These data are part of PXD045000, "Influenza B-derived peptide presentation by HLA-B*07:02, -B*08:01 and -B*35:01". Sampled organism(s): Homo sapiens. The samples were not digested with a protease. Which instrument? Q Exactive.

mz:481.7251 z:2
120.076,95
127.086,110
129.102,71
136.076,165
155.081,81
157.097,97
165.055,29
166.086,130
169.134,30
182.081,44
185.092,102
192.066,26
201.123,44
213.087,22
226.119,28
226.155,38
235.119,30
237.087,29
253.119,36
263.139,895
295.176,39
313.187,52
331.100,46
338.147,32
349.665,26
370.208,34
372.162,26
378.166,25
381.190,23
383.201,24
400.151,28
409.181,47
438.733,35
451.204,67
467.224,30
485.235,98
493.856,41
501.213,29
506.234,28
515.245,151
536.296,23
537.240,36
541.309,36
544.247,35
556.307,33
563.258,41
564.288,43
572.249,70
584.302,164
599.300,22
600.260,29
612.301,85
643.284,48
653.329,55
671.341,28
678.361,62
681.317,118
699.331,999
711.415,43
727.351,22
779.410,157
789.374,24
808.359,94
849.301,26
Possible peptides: {"GPAEAHYAF": "90%"}
Error: +6.5 ppm
Share of listed intensity explained: 13%
Neutral mass: 961.436 Da
Order not fixed by the main ion series: G1-P2, E4-A5, Y7-A8
Peak assignments:
* 166.086 = y1 +F
* 537.240 = y4 +HYA
* 808.359 = y7 +AEA
* 155.081 = b2 +GP
* 226.119 = b3 +A
* 563.258 = b6 +EAH
* 127.086 = a2
* 136.076 = immonium Y
Probably co-isolated: SPKGDVDPF, 2+, precursor 481.24. Ions: b2 185.092, y2 263.139, b3 313.187, b4 370.208, y3 378.166, b5 485.235, b6 584.302, b7 699.331